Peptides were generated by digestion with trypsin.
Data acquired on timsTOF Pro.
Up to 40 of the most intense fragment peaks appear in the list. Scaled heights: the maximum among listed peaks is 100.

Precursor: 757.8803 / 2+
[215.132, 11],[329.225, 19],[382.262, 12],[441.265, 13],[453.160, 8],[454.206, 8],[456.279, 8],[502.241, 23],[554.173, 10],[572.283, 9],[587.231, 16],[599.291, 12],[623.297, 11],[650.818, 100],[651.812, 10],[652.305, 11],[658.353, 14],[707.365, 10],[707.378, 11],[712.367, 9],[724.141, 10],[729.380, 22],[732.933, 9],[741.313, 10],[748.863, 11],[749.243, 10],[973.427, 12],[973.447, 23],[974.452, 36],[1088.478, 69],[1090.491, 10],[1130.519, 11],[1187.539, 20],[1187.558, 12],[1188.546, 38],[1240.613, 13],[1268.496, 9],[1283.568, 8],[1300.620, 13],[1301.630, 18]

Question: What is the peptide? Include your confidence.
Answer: {"TILVDEDARPEEK": "99%"}

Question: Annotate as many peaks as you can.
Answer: 441.265 is int. ILVD, 502.241 is y(4), 650.818 is y(11)(2+), 658.353 is y(5), 707.365 is y(12)(2+), 712.367 is y(6)-NH3, 729.380 is y(6), 748.863 is precursor-H2O(2+), 973.447 is y(8), 1088.478 is y(9), 1187.558 is y(10), 1300.620 is y(11), 1301.630 is y(11) isotope

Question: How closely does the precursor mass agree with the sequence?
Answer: Theoretical m/z = 757.8885, thus error = -10.8 ppm.